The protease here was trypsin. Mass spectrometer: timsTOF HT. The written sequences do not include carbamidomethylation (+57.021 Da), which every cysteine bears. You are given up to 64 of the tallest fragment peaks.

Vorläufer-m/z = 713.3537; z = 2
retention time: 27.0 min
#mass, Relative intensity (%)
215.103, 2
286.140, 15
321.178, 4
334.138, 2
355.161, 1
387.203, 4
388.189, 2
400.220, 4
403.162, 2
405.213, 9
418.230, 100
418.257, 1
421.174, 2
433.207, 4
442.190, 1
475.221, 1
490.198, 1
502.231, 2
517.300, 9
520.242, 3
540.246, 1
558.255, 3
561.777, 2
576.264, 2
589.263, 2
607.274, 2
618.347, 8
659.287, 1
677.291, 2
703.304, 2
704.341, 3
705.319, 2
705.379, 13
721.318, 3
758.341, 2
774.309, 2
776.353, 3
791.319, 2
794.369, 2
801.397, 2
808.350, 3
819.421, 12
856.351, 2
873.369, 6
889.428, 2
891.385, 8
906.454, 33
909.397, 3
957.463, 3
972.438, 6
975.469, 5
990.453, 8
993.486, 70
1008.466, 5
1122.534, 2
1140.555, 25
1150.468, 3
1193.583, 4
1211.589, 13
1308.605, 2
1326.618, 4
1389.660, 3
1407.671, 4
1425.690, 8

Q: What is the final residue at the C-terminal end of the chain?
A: Lysine (K)

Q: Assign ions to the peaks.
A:
mz,ion
321.18,y3
418.23,y4
517.30,y5
618.35,y6
705.38,y7
819.42,y8
906.45,y9
993.49,y10
1140.56,y11
1211.59,y12
1326.62,y13
215.10,b2
286.14,b3
433.21,b4
520.24,b5
607.27,b6
721.32,b7
808.35,b8
909.40,b9
1008.47,b10
400.22,y4-H2O
889.43,y9-NH3
975.47,y10-H2O
561.78,y11-H2O++
1193.58,y12-H2O
1308.61,y13-H2O
502.23,b5-H2O
589.26,b6-H2O
703.30,b7-H2O
791.32,b8-NH3
891.39,b9-H2O
990.45,b10-H2O
405.21,a4
704.34,precursor-H2O++
1425.69,precursor
334.14,int. DAF
421.17,int. DAFS

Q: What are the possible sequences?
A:
  VDAFSSNSTVPSSK - 99%

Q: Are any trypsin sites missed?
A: Zero.

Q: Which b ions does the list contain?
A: b2, b3, b4, b5, b6, b7, b8, b9 and b10.

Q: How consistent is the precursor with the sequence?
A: Calculated m/z: 713.3464; error: +10.2 ppm.

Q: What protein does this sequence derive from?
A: Thiol-activated cytolysin (D1632_04090, A0A3M7LEM4), residues 124 to 137; it is shared, with other genes numbering 1.